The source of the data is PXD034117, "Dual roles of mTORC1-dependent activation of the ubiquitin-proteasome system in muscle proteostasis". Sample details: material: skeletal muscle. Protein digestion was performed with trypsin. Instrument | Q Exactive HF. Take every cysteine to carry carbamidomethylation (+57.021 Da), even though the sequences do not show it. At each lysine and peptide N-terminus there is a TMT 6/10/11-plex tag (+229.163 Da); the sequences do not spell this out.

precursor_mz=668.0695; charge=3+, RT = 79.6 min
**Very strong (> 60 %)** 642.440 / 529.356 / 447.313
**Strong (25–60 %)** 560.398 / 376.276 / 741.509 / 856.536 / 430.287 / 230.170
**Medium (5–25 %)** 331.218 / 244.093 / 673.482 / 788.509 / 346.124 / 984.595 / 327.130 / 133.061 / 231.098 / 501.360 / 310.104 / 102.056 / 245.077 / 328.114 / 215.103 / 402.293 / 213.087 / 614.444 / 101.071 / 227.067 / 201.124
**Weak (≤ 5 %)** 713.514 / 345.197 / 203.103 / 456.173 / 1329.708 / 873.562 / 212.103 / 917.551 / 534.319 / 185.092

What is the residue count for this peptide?
Length: 14 residues.

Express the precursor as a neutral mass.
2001.187 Da; that is (m/z − 1.00728) times 3.

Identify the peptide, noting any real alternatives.
TVVLVDQTEDILAK [very strong, 99%]

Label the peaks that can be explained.
Q immonium: 101.071
E immonium: 102.056
internal TE-28: 203.103
internal TE-18: 213.087
internal VD: 215.103
internal ED-18: 227.067
intact tag: 230.170
internal TE: 231.098
internal DQ: 244.093
internal ED: 245.077
internal TED-18: 328.114
b1: 331.218
internal TED: 346.124
y1: 376.276
a2: 402.293
b2: 430.287
y2: 447.313
a3: 501.360
b3: 529.356
y3: 560.398
a4: 614.444
b4: 642.440
y4: 673.482
a5: 713.514
b5: 741.509
y5: 788.509
b6: 856.536
y6: 917.551
b7: 984.595
b10: 1329.708

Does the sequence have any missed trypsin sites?
Missed cleavages: none.

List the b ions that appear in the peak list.
b1, b2, b3, b4, b5, b6, b7 and b10.

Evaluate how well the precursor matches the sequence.
The expected m/z is 668.0661, making the error +5.1 ppm.